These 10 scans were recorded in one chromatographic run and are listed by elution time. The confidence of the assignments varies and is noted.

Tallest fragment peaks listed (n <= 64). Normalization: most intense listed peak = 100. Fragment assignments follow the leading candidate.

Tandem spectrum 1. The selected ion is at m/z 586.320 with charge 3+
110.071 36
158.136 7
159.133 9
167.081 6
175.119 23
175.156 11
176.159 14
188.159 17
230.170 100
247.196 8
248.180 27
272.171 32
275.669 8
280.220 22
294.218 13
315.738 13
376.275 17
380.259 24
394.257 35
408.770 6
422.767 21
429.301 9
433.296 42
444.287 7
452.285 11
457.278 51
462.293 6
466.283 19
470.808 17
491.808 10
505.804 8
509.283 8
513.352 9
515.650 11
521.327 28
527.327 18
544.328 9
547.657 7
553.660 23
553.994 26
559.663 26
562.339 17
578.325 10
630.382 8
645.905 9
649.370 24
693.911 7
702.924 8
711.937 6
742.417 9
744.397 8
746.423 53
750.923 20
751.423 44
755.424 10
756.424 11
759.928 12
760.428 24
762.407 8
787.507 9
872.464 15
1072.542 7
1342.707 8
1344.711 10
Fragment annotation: 376.275 y1; 433.296 y2; 562.339 y3; 649.370 y4; 746.423 y5; 294.218 b1^2+; 787.507 b3; 394.257 b3^2+; 422.767 b4^2+; 544.328 y3-H2O; 872.464 y7-H3PO4; 1072.542 y9-H3PO4; 457.278 b5-H3PO4^2+; 505.804 b6-H3PO4^2+; 553.660 prec-H3PO4^3+; 230.170 whole tag; 553.994 prec-H3PO4^3+ isotope
What it could be:
1. (+229.16)-K(+229.16)AEGS(+79.97)PSEGK(+229.16) (almost certain, 99%)
Share of listed intensity explained: 42%; Protein match: Ribosome-binding protein 1 (RRBP1, Q9P2E9); Organism: Homo sapiens

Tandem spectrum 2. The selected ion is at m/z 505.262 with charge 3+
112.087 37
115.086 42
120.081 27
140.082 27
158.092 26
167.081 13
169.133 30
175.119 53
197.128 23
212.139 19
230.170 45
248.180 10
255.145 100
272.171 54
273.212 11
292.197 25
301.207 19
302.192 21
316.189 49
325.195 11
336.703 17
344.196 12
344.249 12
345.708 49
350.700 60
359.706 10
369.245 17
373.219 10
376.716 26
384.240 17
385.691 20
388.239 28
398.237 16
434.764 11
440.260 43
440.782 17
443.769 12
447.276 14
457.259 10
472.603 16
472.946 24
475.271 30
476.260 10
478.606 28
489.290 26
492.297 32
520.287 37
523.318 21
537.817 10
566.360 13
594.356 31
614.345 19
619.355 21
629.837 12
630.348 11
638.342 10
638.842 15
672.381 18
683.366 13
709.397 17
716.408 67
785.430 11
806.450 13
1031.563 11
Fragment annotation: 175.119 y1; 272.171 y2; 373.219 y3; 520.287 y4; 619.355 y5; 716.408 y6; 301.207 b1; 388.239 b2; 475.271 b3; 316.189 b4^2+; 158.092 y1-NH3; 255.145 y2-NH3; 785.430 y7-H3PO4; 457.259 b3-H2O; 614.345 b4-NH3; 350.700 b5-H3PO4^2+; 273.212 a1; 447.276 a3; 472.603 prec-H3PO4^3+; 169.133 int PV-CO; 197.128 int PV; 344.196 int PVF; 112.087 immonium R-NH3; 120.081 immonium F; 230.170 whole tag
What it could be:
1. (+229.16)-ASSRS(+79.97)PVFTPR (almost certain, 99%)
Share of listed intensity explained: 52%; Protein match: Isoform 3 of Guanine nucleotide exchange factor VAV2 (VAV2, P52735-3); Organism: Homo sapiens

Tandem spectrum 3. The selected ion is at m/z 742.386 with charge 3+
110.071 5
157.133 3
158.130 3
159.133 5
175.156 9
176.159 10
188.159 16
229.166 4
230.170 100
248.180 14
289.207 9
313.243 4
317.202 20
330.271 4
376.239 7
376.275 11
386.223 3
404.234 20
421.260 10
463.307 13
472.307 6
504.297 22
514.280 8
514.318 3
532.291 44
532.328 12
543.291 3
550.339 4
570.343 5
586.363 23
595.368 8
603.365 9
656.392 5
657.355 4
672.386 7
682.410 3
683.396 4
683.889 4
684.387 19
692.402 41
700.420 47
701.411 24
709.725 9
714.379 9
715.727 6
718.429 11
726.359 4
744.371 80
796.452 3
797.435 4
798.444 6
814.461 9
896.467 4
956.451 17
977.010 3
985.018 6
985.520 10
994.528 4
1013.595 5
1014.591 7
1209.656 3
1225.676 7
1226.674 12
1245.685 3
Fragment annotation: 376.275 y1; 463.307 y2; 317.202 b1; 404.234 b2; 532.291 b3; 744.371 b5; 956.451 b7; 657.355 b8^2+; 714.379 b9^2+; 532.328 y3-H3PO4; 603.365 y4-H3PO4; 700.420 y5-H3PO4; 814.461 y6-H3PO4; 586.363 y7-H3PO4^2+; 692.402 y9-H3PO4^2+; 798.444 y11-H3PO4^2+; 386.223 b2-H2O; 514.280 b3-H2O; 726.359 b5-H2O; 289.207 a1; 376.239 a2; 504.297 a3; 709.725 prec-H3PO4^3+; 472.307 int K(+229.16)N; 570.343 int PDK(+229.16); 684.387 int PDK(+229.16)N; 896.467 int PDPDK(+229.16)N; 230.170 whole tag
What it could be:
1. (+229.16)-SSQPDPDK(+229.16)NPAS(+79.97)SK(+229.16) (almost certain, 98%)
Share of listed intensity explained: 70%; Protein match: Proliferation marker protein Ki-67 (MKI67, P46013); Organism: Homo sapiens

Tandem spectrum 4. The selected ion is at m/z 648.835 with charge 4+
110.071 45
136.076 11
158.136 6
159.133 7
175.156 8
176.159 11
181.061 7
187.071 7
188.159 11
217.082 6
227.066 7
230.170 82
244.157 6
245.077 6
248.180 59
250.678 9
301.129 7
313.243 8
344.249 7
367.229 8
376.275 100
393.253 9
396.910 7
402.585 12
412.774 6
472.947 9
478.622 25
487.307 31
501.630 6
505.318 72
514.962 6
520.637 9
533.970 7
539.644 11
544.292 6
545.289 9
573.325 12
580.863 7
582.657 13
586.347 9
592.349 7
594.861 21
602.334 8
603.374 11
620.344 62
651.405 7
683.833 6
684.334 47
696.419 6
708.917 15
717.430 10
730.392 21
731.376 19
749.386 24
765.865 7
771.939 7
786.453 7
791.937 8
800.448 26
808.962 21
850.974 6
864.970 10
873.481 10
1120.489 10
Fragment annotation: 376.275 y1; 505.318 y2; 620.344 y3; 749.386 y4; 603.374 b8^2+; 402.585 b8^3+; 717.430 b10^2+; 478.622 b10^3+; 487.307 y2-H2O; 244.157 y2-H2O^2+; 602.334 y3-H2O; 731.376 y4-H2O; 594.861 b8-NH3^2+; 651.405 b9-NH3^2+; 708.917 b10-NH3^2+; 808.962 b13-H3PO4^2+; 873.481 b14-H3PO4^2+; 187.071 int GE; 217.082 int ED-CO; 227.066 int ED-H2O; 245.077 int ED; 230.170 whole tag
What it could be:
1. (+229.16)-RRPARPLELDS(+79.97)GGEEDEK(+229.16) (highly likely, 90%)
Share of listed intensity explained: 53%; Protein match: Histone-lysine N-methyltransferase SETD1B (SETD1B, Q9UPS6); Organism: Homo sapiens

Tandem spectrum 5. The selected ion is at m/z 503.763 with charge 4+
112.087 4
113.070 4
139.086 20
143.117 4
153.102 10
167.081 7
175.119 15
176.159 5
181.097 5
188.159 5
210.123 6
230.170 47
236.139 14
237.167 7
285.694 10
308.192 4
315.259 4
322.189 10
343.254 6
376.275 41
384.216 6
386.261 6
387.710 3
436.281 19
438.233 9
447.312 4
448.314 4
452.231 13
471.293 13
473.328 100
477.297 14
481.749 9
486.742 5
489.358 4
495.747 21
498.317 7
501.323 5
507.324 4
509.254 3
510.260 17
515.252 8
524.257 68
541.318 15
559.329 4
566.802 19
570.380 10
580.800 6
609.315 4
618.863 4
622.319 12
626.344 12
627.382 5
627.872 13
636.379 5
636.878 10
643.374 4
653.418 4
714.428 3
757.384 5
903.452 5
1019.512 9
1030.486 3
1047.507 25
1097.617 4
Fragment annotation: 376.275 y1; 473.328 y2; 237.167 y2^2+; 570.380 y3; 285.694 y3^2+; 643.374 b3; 322.189 b3^2+; 387.710 b4^2+; 903.452 b5; 452.231 b5^2+; 495.747 b6^2+; 1047.507 b7; 524.257 b7^2+; 580.800 b8^2+; 653.418 y4-H2O; 626.344 b3-NH3; 757.384 b4-NH3; 486.742 b6-H2O^2+; 1030.486 b7-NH3; 515.252 b7-H2O^2+; 622.319 b9-H3PO4^2+; 1019.512 a7; 112.087 immonium R-NH3; 230.170 whole tag
What it could be:
1. (+229.16)-RQEMESGIT(+79.97)TPPK(+229.16) (about even, 55%)
2. (+229.16)-RQEMESGITT(+79.97)PPK(+229.16) (about even, 45%)
Protein match: Neurofibromin (NF1, P21359); Organism: Homo sapiens

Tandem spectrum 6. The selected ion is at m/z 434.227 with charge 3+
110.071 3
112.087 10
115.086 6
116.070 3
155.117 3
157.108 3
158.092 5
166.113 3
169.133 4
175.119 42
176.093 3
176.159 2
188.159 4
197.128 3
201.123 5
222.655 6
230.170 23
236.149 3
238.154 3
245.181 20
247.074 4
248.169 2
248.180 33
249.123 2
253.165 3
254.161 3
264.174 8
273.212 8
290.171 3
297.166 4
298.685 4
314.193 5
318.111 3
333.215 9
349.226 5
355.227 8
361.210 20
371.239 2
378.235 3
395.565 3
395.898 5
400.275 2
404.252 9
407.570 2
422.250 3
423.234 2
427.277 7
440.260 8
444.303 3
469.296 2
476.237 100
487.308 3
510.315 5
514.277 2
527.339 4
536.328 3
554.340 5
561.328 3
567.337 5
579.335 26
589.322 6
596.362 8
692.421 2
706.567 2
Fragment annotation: 175.119 y1; 166.113 y2^2+; 444.303 y3; 222.655 y3^2+; 361.210 b1; 476.237 b2; 589.322 b3; 157.108 y1-H2O; 158.092 y1-NH3; 314.193 y2-NH3; 427.277 y3-NH3; 527.339 y4-H3PO4; 264.174 y4-H3PO4^2+; 333.215 a1; 561.328 a3; 201.123 int IS; 112.087 immonium R-NH3; 230.170 whole tag
What it could be:
1. (+229.16)-MDIST(+79.97)LRR (highly likely, 95%)
2. (+229.16)-MDIS(+79.97)TLRR (less likely, 5%)
Share of listed intensity explained: 52%; Protein match: SH3 and PX domain-containing protein 2A (SH3PXD2A, Q5TCZ1); Organism: Homo sapiens

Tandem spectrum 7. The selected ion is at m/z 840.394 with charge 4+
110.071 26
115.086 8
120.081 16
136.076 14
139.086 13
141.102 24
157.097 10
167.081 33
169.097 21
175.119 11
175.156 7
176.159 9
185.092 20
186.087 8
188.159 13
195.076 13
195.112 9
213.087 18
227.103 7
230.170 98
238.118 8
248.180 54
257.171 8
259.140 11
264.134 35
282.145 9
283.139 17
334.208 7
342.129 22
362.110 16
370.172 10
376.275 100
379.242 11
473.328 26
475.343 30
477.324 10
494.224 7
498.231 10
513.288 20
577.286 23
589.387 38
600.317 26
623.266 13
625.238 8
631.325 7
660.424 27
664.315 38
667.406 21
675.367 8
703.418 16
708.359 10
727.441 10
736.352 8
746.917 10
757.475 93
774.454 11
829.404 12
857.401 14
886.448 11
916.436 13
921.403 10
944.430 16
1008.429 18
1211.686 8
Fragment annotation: 376.275 y1; 475.343 y2; 589.387 y3; 660.424 y4; 757.475 y5; 379.242 y5^2+; 1211.686 y9; 746.917 y12^2+; 577.286 b3; 664.315 b4; 921.403 b6; 1008.429 b7; 513.288 b3-CH4SO; 600.317 b4-CH4SO; 857.401 b6-CH4SO; 944.430 b7-CH4SO; 264.134 int PPS-H2O; 282.145 int PPS; 283.139 int PAN; 342.129 int PDE; 362.110 int PPS(+79.97); 370.172 int PSGQ; 494.224 int PPSPD; 498.231 int PSGQQ; 623.266 int PPSPDE; 230.170 whole tag
What it could be:
1. (+229.16)-M(+15.99)AESPC(+57.02)SPSGQQPPS(+79.97)PPSPDELPANVK(+229.16) (about even, 50%)
2. (+229.16)-M(+15.99)AESPC(+57.02)SPS(+79.97)GQQPPSPPSPDELPANVK(+229.16) (less likely, 20%)
3. (+229.16)-M(+15.99)AESPC(+57.02)SPSGQQPPSPPS(+79.97)PDELPANVK(+229.16) (less likely, 10%)
4. (+229.16)-M(+15.99)AESPC(+57.02)S(+79.97)PSGQQPPSPPSPDELPANVK(+229.16) (less likely, 5%)
Protein match: Protein scribble homolog (SCRIB, Q14160); Organism: Homo sapiens

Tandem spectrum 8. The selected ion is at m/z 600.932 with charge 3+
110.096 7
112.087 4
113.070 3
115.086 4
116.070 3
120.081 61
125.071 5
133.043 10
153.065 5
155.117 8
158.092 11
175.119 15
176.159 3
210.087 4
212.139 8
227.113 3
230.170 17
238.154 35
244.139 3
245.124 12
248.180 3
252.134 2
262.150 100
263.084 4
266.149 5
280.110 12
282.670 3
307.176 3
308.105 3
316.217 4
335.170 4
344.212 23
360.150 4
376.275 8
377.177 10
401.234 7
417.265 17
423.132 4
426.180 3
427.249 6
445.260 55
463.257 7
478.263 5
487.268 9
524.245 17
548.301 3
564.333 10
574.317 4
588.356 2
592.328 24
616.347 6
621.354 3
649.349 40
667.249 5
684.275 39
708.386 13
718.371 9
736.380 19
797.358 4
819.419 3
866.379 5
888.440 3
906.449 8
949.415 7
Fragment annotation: 175.119 y1; 262.150 y2; 377.177 y3; 524.245 y4; 684.275 y5; 797.358 y6; 344.212 b1; 445.260 b2; 592.328 b3; 649.349 b4; 736.380 b5; 158.092 y1-NH3; 244.139 y2-H2O; 245.124 y2-NH3; 360.150 y3-NH3; 667.249 y5-NH3; 866.379 y7-H3PO4; 427.249 b2-H2O; 574.317 b3-H2O; 718.371 b5-H2O; 819.419 b6-H2O; 906.449 b7-H3PO4; 316.217 a1; 417.265 a2; 564.333 a3; 621.354 a4; 708.386 a5; 280.110 int C(+57.02)F-CO; 308.105 int C(+57.02)F; 423.132 int C(+57.02)FD; 112.087 immonium R-NH3; 120.081 immonium F; 133.043 immonium C(cam); 230.170 whole tag
What it could be:
1. (+229.16)-NTFGSTS(+79.97)LC(+57.02)FDSR (highly likely, 90%)
2. (+229.16)-NTFGST(+79.97)SLC(+57.02)FDSR (less likely, 10%)
Share of listed intensity explained: 77%; Protein match: Exophilin-5 (EXPH5, Q8NEV8); Organism: Homo sapiens

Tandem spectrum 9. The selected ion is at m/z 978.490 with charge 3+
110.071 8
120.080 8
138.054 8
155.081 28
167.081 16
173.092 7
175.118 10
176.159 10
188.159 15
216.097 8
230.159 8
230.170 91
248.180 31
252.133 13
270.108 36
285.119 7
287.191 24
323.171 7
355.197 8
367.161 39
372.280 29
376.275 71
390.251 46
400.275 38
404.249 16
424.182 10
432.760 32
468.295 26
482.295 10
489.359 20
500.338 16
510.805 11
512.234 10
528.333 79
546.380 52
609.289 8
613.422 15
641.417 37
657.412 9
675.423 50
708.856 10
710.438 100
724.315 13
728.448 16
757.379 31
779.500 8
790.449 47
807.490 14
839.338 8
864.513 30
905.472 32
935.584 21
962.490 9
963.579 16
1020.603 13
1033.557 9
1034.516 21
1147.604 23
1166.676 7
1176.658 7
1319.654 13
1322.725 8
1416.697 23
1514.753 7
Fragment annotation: 376.275 y1; 489.359 y2; 546.380 y3; 675.423 y4; 790.449 y5; 1034.516 y7; 1147.604 y8; 1319.654 y10; 1416.697 y11; 708.856 y11^2+; 757.379 y12^2+; 287.191 b1; 400.275 b2; 528.333 b3; 641.417 b4; 905.472 b6; 962.490 b7; 657.412 y4-H2O; 710.438 b5-H3PO4; 807.490 b6-H3PO4; 864.513 b7-H3PO4; 963.579 b8-H3PO4; 1020.603 b9-H3PO4; 1322.725 b13-H3PO4; 372.280 a2; 500.338 a3; 613.422 a4; 155.081 int PG; 216.097 int SAG; 252.133 int GPP; 270.108 int PGD; 323.171 int AGPP; 367.161 int PPGD; 512.234 int PGDLE; 609.289 int PPGDLE; 230.170 whole tag
What it could be:
1. (+229.16)-GIQLS(+79.97)PGVGSSAGPPGDLEDDEGLK(+229.16) (almost certain, 99%)
Share of listed intensity explained: 73%; Protein match: GRB10-interacting GYF protein 1 (GIGYF1, O75420); Organism: Homo sapiens

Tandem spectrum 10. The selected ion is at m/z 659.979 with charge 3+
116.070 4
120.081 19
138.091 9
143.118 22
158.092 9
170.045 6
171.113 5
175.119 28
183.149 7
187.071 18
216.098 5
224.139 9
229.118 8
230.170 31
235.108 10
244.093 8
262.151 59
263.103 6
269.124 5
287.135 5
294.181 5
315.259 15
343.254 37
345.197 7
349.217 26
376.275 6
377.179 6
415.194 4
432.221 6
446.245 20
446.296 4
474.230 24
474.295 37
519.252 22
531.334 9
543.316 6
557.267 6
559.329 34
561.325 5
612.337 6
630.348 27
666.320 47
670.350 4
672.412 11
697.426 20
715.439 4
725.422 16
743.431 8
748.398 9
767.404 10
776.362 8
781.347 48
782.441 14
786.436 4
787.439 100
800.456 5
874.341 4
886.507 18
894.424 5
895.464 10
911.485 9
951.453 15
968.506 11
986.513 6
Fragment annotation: 175.119 y1; 432.221 y3; 519.252 y4; 666.320 y5; 781.347 y6; 894.424 y7; 951.453 y8; 343.254 b1; 474.295 b2; 561.325 b3; 158.092 y1-NH3; 287.135 y2-NH3; 415.194 y3-NH3; 543.316 b3-H2O; 630.348 b4-H3PO4; 743.431 b5-H3PO4; 800.456 b6-H3PO4; 986.513 b8-H3PO4; 315.259 a1; 446.296 a2; 244.093 int GEG; 120.081 immonium F; 230.170 whole tag
What it could be:
1. (+229.16)-IMSS(+79.97)IGEGIDFSQER (highly likely, 95%)
Share of listed intensity explained: 41%; Protein match: Ankyrin repeat and SAM domain-containing protein 1A (ANKS1A, Q92625); Organism: Homo sapiens

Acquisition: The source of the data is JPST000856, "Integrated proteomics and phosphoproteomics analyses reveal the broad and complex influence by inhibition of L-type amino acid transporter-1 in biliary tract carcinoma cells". Taxon: Homo sapiens. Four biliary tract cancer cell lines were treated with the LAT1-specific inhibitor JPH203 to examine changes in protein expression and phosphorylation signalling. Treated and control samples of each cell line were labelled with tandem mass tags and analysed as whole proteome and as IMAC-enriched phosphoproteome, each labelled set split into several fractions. The sample: strain: KKU-213; material: biliary tract cancer cells; extract: IMAC phosphopeptide enrichment. For digestion, trypsin was used. The instrument in this experiment was Q Exactive.